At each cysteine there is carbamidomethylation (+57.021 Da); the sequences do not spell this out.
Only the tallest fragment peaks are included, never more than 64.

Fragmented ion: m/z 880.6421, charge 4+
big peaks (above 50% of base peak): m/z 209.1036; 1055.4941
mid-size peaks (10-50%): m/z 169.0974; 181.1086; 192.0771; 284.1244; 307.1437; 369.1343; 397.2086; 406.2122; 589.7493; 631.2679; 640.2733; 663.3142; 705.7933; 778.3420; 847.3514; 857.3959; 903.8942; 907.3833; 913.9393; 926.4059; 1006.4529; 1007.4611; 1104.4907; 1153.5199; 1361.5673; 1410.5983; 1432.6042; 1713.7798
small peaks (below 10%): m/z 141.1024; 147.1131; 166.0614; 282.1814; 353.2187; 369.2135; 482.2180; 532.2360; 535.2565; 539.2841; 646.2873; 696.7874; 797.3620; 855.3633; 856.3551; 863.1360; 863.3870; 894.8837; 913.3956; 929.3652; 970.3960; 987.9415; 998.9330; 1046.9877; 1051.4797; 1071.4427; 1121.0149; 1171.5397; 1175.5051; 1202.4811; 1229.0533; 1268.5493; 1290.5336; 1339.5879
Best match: AHCLSEVEHDTMPADLPAIAADFVEDQEVCK + a sodium ion in place of a proton (+21.982 Da) (site open) (90%)
Protein match: Albumin (Alb, P07724)
Protein positions: 311-341
Organism: Mus musculus
Annotated peaks:
147.1131 → y1
307.1437 → y2
406.2122 → y3
535.2565 → y4
663.3142 → y5
778.3420 → y6
907.3833 → y7
1006.4529 → y8
1153.5199 → y9
1290.5336 → y10
1361.5673 → y11
1432.6042 → y12
1713.7798 → y15
857.3959 → y15^2+
913.9393 → y16^2+
1055.4941 → y19^2+
1121.0149 → y20^2+
1171.5397 → y21^2+
1229.0533 → y22^2+
1104.4907 → y29^3+
209.1036 → b2
369.1343 → b3
482.2180 → b4
797.3620 → b7
926.4059 → b8
532.2360 → b9^2+
589.7493 → b10^2+
640.2733 → b11^2+
705.7933 → b12^2+
847.3514 → b15^2+
903.8942 → b16^2+
987.9415 → b18^2+
646.2873 → y5-NH3
1046.9877 → y19-NH3^2+
631.2679 → b11-H2O^2+
696.7874 → b12-H2O^2+
894.8837 → b16-H2O^2+
181.1086 → a2
141.1024 → PA-CO internal
169.0974 → PA internal
282.1814 → LPA internal
284.1244 → PAD internal
353.2187 → PAIA internal
397.2086 → PADL internal
1007.4611 → y8 13C

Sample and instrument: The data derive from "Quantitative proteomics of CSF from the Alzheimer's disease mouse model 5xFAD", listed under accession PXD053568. The sample was prepared from Mus musculus. The sample: material: cerebrospinal fluid. Proteins were digested with trypsin. Instrument: Q Exactive HF; fragmentation: HCD.